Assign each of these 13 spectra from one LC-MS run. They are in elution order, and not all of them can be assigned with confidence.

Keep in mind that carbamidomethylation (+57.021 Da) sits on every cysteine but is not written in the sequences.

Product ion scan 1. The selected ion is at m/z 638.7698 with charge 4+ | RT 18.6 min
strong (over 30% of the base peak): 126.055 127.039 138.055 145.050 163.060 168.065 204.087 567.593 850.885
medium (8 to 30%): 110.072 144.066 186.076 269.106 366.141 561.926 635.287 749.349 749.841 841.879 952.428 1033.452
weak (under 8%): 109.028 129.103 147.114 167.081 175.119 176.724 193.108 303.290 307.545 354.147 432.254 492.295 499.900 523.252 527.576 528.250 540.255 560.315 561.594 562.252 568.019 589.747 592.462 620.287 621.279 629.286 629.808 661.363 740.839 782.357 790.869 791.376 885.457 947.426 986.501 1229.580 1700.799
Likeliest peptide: HMN[+1054.3700]ETSHTQGSLR
Confidence: 0.90
Could also be: -
Chemical formula: C99H162N24O52S | Intensity explained: 62% | Residues whose order the peaks leave open: H1-M2, N3-E4, S6-H7, G10-L12
Fragment ions: 850.89 [Y1^2], 138.06 [oxonium HexNAc fragment], 567.59 [Y1^3], 204.09 [oxonium HexNAc], 168.07 [oxonium HexNAc-2H2O], 952.43 [Y2^2], 749.35 [Y0^2], 186.08 [oxonium HexNAc-H2O], 110.07 [immonium H], 635.29 [Y2^3], 269.11 [b(2)], 144.07 [oxonium HexNAc fragment], 1033.45 [Y3^2], 366.14 [oxonium HexHexNAc], 175.12 [y(1)], 499.90 [Y0^3], 560.32 [y(5)], 986.50 [y(9)], 1229.58 [y(11)], 661.36 [y(6)], 885.46 [y(8)], 432.25 [y(4)]

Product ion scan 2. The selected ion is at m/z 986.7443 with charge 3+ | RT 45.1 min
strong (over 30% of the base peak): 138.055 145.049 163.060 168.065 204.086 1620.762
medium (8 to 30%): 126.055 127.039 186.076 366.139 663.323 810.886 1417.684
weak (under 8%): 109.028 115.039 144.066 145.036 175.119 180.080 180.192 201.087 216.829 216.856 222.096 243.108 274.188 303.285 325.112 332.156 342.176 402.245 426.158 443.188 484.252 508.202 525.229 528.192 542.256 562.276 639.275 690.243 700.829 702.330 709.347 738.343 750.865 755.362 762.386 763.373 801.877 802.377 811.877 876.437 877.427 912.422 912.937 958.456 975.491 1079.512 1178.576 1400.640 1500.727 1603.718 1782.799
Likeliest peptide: AENQVN[+1540.5285]VTCQVR
Confidence: 0.90
Could also be: -
Chemical formula: C114H192N22O66S | Intensity explained: 64% | Residues whose order the peaks leave open: A1-E2, N3-Q4
Fragment ions: 204.09 [oxonium HexNAc], 1620.76 [Y1], 138.06 [oxonium HexNAc fragment], 168.07 [oxonium HexNAc-2H2O], 366.14 [oxonium HexHexNAc], 186.08 [oxonium HexNAc-H2O], 663.32 [y(5)], 1417.68 [Y0], 810.89 [Y1^2], 542.26 [b(5)], 175.12 [y(1)], 709.35 [Y0^2], 528.19 [oxonium Hex2HexNAc], 562.28 [y(4)], 762.39 [y(6)], 876.44 [y(7)], 443.19 [b(4)], 755.36 [b(7)], 243.11 [internal-NQ], 144.07 [oxonium HexNAc fragment], 525.23 [b(5)-NH3], 738.34 [b(7)-NH3], 274.19 [y(2)], 402.25 [y(3)], 201.09 [b(2)], 639.28 [b(6)-NH3], 912.42 [Y2^2], 426.16 [b(4)-NH3], 342.18 [internal-NQV]

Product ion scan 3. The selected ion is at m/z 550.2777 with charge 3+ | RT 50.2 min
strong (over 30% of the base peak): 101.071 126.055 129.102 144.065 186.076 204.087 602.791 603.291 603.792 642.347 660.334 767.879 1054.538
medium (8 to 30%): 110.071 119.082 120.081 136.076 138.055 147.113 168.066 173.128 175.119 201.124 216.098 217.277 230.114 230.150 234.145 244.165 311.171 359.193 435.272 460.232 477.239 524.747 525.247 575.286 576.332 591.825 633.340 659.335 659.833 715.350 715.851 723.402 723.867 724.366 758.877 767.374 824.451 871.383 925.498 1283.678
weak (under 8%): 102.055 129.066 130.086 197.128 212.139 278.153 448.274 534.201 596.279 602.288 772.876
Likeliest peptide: TKETTFGATLSK, carrying O-linked sugar of composition HexNAc1Hex1 (+365.132 Da) at an undetermined site
Confidence: 0.90
Could also be: -
Fragment ions: 129.10 [y(1)-H2O], 1054.54 [y(10)], 204.09 [oxonium HexNAc], 642.35 [Y0^2], 186.08 [oxonium HexNAc-H2O], 144.07 [oxonium HexNAc fragment], 230.15 [b(2)], 138.06 [oxonium HexNAc fragment], 925.50 [y(9)], 147.11 [y(1)], 359.19 [b(3)], 234.15 [y(2)], 168.07 [oxonium HexNAc-2H2O], 576.33 [y(6)], 723.40 [y(7)], 824.45 [y(8)], 230.11 [internal-GAT], 591.83 [y(11)^2], 120.08 [immonium F], 1283.68 [Y0], 448.27 [y(4)], 130.09 [y(1)-NH3], 102.06 [immonium E], 212.14 [b(2)-H2O]

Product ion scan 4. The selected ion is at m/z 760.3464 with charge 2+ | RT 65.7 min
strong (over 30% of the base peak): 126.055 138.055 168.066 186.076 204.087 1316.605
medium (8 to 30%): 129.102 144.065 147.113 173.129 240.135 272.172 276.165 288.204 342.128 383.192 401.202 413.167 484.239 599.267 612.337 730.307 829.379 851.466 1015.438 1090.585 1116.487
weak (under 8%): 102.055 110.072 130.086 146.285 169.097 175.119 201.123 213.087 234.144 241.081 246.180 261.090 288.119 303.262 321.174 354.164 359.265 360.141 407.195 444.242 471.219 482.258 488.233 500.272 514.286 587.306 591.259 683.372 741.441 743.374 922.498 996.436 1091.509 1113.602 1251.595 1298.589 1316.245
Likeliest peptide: VTTGEVMDYSSK plus O-linked sugar of composition HexNAc1 (+203.079 Da), site not determined
Confidence: 0.90
Could also be: -
Fragment ions: 1316.61 [Y0], 138.06 [oxonium HexNAc fragment], 204.09 [oxonium HexNAc], 168.07 [oxonium HexNAc-2H2O], 186.08 [oxonium HexNAc-H2O], 144.07 [oxonium HexNAc fragment], 730.31 [y(6)], 484.24 [y(4)], 1116.49 [y(10)], 599.27 [y(5)], 129.10 [y(1)-H2O], 829.38 [y(7)], 147.11 [y(1)], 1015.44 [y(9)], 173.13 [a(2)], 201.12 [b(2)], 288.12 [internal-TGE], 130.09 [y(1)-NH3], 996.44 [b(9)], 587.31 [b(6)], 488.23 [b(5)], 102.06 [immonium E], 234.14 [y(2)], 321.17 [y(3)]

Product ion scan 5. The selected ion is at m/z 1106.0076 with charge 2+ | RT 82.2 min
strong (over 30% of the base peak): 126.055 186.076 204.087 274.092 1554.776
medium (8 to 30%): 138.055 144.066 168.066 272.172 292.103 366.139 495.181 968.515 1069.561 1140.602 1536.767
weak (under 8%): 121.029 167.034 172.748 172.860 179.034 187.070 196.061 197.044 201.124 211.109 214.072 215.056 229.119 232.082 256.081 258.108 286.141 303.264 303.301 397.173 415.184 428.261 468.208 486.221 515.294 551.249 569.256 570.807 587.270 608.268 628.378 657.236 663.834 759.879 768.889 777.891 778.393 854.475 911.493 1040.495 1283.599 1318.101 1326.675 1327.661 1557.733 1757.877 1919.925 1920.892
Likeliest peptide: EVGEATGGPELSGVPR, carrying O-linked sugar of composition HexNAc1Hex1NeuAc1 (+656.228 Da) at an undetermined site
Confidence: 0.90
Could also be: -
Fragment ions: 1554.78 [Y0], 204.09 [oxonium HexNAc], 274.09 [oxonium NeuAc-H2O], 186.08 [oxonium HexNAc-H2O], 292.10 [oxonium NeuAc], 366.14 [oxonium HexHexNAc], 138.06 [oxonium HexNAc fragment], 272.17 [y(2)], 968.52 [y(10)], 144.07 [oxonium HexNAc fragment], 1069.56 [y(11)], 168.07 [oxonium HexNAc-2H2O], 1140.60 [y(12)], 911.49 [y(9)], 854.48 [y(8)], 515.29 [y(5)], 187.07 [internal-GE], 258.11 [internal-GEA], 1757.88 [Y1], 778.39 [Y0^2 iso1], 1326.68 [y(14)], 628.38 [y(6)], 201.12 [a(2)], 428.26 [y(4)], 777.89 [Y0^2], 569.26 [b(6)-H2O], 657.24 [oxonium HexHexNAcNeuAc], 229.12 [b(2)], 415.18 [b(4)], 663.83 [y(14)^2], 486.22 [b(5)], 397.17 [b(4)-H2O], 587.27 [b(6)], 468.21 [b(5)-H2O], 286.14 [b(3)], 211.11 [b(2)-H2O], 1040.50 [b(11)], 1283.60 [b(14)], 570.81 [y(12)^2]

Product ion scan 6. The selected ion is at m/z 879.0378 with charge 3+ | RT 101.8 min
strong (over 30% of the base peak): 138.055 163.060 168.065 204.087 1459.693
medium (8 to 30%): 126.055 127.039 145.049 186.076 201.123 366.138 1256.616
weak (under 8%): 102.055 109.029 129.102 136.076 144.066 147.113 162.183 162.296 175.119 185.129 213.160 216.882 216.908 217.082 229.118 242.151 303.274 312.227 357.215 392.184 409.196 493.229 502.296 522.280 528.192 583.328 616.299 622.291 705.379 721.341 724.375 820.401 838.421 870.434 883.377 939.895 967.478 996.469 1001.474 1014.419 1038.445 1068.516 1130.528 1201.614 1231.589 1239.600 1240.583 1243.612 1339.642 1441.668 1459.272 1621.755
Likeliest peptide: DIYTFDGALN[+1378.4757]K
Confidence: 0.90
Could also be: -
Chemical formula: C109H171N15O59 | Intensity explained: 61% | Residues whose order the peaks leave open: D1-I2, F5-D6, G7-A8
Fragment ions: 204.09 [oxonium HexNAc], 1459.69 [Y1], 138.06 [oxonium HexNAc fragment], 168.07 [oxonium HexNAc-2H2O], 1256.62 [Y0], 186.08 [oxonium HexNAc-H2O], 366.14 [oxonium HexHexNAc], 201.12 [a(2)], 229.12 [b(2)], 136.08 [immonium Y], 144.07 [oxonium HexNAc fragment], 528.19 [oxonium Hex2HexNAc], 129.10 [y(1)-H2O], 147.11 [y(1)], 493.23 [b(4)], 392.18 [b(3)], 883.38 [b(8)], 242.15 [internal-GAL], 185.13 [internal-AL], 502.30 [y(5)], 357.22 [y(3)-NH3], 996.47 [b(9)], 622.29 [b(5)-H2O]

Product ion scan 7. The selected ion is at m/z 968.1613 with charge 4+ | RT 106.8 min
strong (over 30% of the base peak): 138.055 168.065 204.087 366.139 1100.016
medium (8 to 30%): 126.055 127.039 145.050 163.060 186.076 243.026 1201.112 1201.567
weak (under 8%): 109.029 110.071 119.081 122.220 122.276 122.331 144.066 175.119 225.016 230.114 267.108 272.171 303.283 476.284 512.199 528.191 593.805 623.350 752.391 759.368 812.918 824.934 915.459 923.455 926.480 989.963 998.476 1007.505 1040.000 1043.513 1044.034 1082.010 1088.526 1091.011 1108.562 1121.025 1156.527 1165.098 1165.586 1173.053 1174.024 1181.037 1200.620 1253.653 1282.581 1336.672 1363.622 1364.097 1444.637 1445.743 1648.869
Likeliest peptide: HENTSSSPIQYEFSLTR, glycosylated (about 1874 Da of glycan, composition uncertain)
Confidence: 0.90
Could also be: -
Fragment ions: 204.09 [oxonium HexNAc], 138.06 [oxonium HexNAc fragment], 1100.02 [Y1^2], 168.07 [oxonium HexNAc-2H2O], 366.14 [oxonium HexHexNAc], 186.08 [oxonium HexNAc-H2O], 1201.57 [Y2^2], 998.48 [Y0^2], 1173.05 [Y1+Fuc^2], 915.46 [y(7)], 1282.58 [Y3^2], 144.07 [oxonium HexNAc fragment], 1043.51 [y(8)], 528.19 [oxonium Hex2HexNAc], 623.35 [y(5)], 1253.65 [y(10)], 512.20 [oxonium HexHexNAcFuc], 1363.62 [Y4^2], 267.11 [b(2)], 752.39 [y(6)], 476.28 [y(4)], 110.07 [immonium H], 175.12 [y(1)], 1444.64 [Y5^2]

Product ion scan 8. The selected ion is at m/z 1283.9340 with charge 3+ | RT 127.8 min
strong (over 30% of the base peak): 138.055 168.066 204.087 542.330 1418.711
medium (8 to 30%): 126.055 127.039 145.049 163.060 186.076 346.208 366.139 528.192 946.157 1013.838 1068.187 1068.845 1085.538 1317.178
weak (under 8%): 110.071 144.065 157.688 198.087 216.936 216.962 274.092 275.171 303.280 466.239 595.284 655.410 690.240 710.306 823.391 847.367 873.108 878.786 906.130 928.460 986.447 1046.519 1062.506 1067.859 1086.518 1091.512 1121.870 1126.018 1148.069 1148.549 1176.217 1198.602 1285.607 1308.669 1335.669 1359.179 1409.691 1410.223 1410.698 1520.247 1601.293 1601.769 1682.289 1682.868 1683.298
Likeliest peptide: GSALHEDIYVLHEN[+1216.4229]GTLEIPVAQK
Confidence: 0.90
Could also be: -
Chemical formula: C163H261N33O73 | Intensity explained: 72% | Residues whose order the peaks leave open: G1-H5, E13-E18, P20-V21, Q23-K24
Fragment ions: 204.09 [oxonium HexNAc], 138.06 [oxonium HexNAc fragment], 168.07 [oxonium HexNAc-2H2O], 542.33 [y(5)], 1418.71 [y(13)-NH3], 366.14 [oxonium HexHexNAc], 946.16 [Y1^3], 1068.19 [Y3^3 iso1], 186.08 [oxonium HexNAc-H2O], 1013.84 [Y2^3], 1317.18 [Y0^2], 346.21 [y(3)], 528.19 [oxonium Hex2HexNAc], 1085.54 [b(10)], 1067.86 [Y3^3], 655.41 [y(6)], 1198.60 [b(11)], 710.31 [b(7)], 466.24 [b(5)], 823.39 [b(8)], 1121.87 [Y4^3], 595.28 [b(6)], 1520.25 [Y2^2], 1086.52 [b(20)-NH3^2], 986.45 [b(9)], 110.07 [immonium H], 144.07 [oxonium HexNAc fragment], 275.17 [y(2)], 198.09 [b(3)-H2O], 1046.52 [b(19)^2], 1601.29 [Y3^2], 1335.67 [b(12)]

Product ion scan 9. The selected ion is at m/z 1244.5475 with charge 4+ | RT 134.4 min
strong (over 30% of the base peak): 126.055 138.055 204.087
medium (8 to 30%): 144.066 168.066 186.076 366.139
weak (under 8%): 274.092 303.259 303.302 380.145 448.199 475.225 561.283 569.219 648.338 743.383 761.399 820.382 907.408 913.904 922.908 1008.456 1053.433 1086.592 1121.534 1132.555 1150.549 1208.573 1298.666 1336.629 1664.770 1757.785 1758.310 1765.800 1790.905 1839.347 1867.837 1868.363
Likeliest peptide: no peptide assigned

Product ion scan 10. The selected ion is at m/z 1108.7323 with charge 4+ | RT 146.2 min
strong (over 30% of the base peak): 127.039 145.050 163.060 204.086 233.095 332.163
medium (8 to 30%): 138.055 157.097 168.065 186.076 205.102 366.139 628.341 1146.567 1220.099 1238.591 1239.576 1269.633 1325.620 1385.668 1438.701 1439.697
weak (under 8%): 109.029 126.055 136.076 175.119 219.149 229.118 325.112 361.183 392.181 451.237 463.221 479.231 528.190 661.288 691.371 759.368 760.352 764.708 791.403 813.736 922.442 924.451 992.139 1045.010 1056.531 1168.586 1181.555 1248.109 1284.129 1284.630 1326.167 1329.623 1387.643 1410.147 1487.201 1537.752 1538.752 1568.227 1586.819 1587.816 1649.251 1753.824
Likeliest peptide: TMVFPVMYLN[+1864.6342]ESVHIDKETASR
Confidence: 0.90
Could also be: -
Chemical formula: C183H295N31O90S2 | Intensity explained: 44% | Residues whose order the peaks leave open: T1-M2, P5-E11, S12-V13, H14-D16, K17-S21
Fragment ions: 204.09 [oxonium HexNAc], 233.10 [b(2)], 332.16 [b(3)], 205.10 [a(2)], 1385.67 [Y1^2], 138.06 [oxonium HexNAc fragment], 168.07 [oxonium HexNAc-2H2O], 366.14 [oxonium HexHexNAc], 1325.62 [b(11)], 186.08 [oxonium HexNAc-H2O], 479.23 [b(4)], 791.40 [y(14)-NH3^2], 1284.63 [Y0^2 iso1], 136.08 [immonium Y], 451.24 [y(8)-H2O^2], 1487.20 [Y2^2], 1568.23 [Y3^2], 1649.25 [Y4^2], 691.37 [y(6)], 528.19 [oxonium Hex2HexNAc], 1284.13 [Y0^2], 175.12 [y(1)], 1045.01 [y(18)^2], 229.12 [internal-ID], 1056.53 [y(9)]

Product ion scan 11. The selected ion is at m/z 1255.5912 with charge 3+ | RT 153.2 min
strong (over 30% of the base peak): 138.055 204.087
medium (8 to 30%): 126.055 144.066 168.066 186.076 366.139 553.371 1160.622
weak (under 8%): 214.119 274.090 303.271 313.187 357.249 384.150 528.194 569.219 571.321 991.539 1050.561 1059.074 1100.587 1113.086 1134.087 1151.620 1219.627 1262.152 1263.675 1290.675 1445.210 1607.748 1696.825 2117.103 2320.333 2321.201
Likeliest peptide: VNVVNSTLAEVHWDPVPLK, glycosylated (about 1648 Da of glycan, composition uncertain)
Confidence: 0.90
Could also be: -
Fragment ions: 204.09 [oxonium HexNAc], 138.06 [oxonium HexNAc fragment], 168.07 [oxonium HexNAc-2H2O], 186.08 [oxonium HexNAc-H2O], 1160.62 [Y1^2], 553.37 [y(5)], 366.14 [oxonium HexHexNAc], 144.07 [oxonium HexNAc fragment], 357.25 [y(3)], 1059.07 [Y0^2], 1262.15 [Y2^2], 1263.68 [b(12)], 991.54 [y(8)], 1219.63 [y(10)], 313.19 [b(3)], 1290.68 [y(11)], 528.19 [oxonium Hex2HexNAc], 214.12 [b(2)]

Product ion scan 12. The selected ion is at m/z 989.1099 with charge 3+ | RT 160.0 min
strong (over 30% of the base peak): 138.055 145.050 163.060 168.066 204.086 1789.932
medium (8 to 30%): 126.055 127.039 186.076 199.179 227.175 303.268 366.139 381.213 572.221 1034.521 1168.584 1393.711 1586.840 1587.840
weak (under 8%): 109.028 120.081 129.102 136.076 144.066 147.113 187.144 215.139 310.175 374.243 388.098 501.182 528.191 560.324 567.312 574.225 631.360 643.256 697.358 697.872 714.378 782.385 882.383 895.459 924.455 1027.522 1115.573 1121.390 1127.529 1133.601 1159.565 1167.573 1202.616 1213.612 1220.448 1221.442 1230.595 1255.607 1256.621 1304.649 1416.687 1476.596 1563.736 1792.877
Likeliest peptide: ILFWAQN[+1378.4757]FSVAYK
Confidence: 0.90
Could also be: -
Chemical formula: C131H197N19O58 | Intensity explained: 56% | Residues whose order the peaks leave open: Q6-N7, S9-V10
Fragment ions: 204.09 [oxonium HexNAc], 138.06 [oxonium HexNAc fragment], 168.07 [oxonium HexNAc-2H2O], 1789.93 [Y1], 366.14 [oxonium HexHexNAc], 186.08 [oxonium HexNAc-H2O], 1587.84 [Y0 iso1], 1586.84 [Y0], 227.18 [b(2)], 381.21 [y(3)], 199.18 [a(2)], 697.36 [y(6)-NH3], 310.18 [y(2)], 374.24 [b(3)], 147.11 [y(1)], 567.31 [y(5)], 120.08 [immonium F], 528.19 [oxonium Hex2HexNAc], 560.32 [b(4)], 144.07 [oxonium HexNAc fragment], 714.38 [y(6)], 129.10 [y(1)-H2O], 895.46 [Y1^2], 1027.52 [y(9)], 631.36 [b(5)], 136.08 [immonium Y], 1213.61 [y(10)]

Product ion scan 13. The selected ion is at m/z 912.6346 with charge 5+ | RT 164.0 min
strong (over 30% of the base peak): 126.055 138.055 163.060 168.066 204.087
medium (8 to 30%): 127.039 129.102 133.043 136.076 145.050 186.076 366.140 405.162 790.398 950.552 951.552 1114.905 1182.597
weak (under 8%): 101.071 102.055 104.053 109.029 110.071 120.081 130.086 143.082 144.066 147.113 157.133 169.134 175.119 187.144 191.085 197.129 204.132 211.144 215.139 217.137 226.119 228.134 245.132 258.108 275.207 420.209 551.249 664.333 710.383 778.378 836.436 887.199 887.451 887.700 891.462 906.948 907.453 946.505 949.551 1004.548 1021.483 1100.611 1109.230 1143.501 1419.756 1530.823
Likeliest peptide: N[+1216.4229]GTHFDIDKDPLVTMKPGTGTLIINIMSEGK
Confidence: 0.90
Could also be: -
Chemical formula: C192H316N40O82S2 | Intensity explained: 58% | Residues whose order the peaks leave open: N1-D10, P11-K16, P17-L22, S28-E29
Fragment ions: 204.09 [oxonium HexNAc], 138.06 [oxonium HexNAc fragment], 168.07 [oxonium HexNAc-2H2O], 186.08 [oxonium HexNAc-H2O], 129.10 [y(1)-H2O], 1114.91 [Y0^3], 366.14 [oxonium HexHexNAc], 1182.60 [Y1^3], 778.38 [y(7)], 891.46 [y(8)], 887.70 [Y1^4 iso2], 887.45 [Y1^4 iso1], 144.07 [oxonium HexNAc fragment], 1530.82 [y(15)], 1100.61 [y(21)^2], 120.08 [immonium F], 147.11 [y(1)], 204.13 [y(2)], 551.25 [y(5)], 420.21 [y(4)], 245.13 [internal-IM], 217.14 [internal-IM-CO], 887.20 [Y1^4], 907.45 [b(16)^2 iso1], 1004.55 [y(9)], 197.13 [internal-TL-H2O], 664.33 [y(6)], 211.14 [internal-PL], 1143.50 [b(10)], 228.13 [internal-IN], 104.05 [immonium M], 187.14 [internal-TL-CO], 836.44 [Y0^4], 215.14 [internal-TL], 906.95 [b(16)^2], 110.07 [immonium H], 130.09 [y(1)-NH3], 102.06 [immonium E]

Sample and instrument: The sample under study is from Homo sapiens. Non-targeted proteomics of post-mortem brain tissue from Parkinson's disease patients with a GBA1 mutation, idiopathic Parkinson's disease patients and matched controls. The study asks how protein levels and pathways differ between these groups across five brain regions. Experimental condition: material: brain tissue; clinical group: idiopathic Parkinson's disease. The proteins underwent trypsin digestion. Fragmentation by HCD; spectra measured on Q Exactive HF.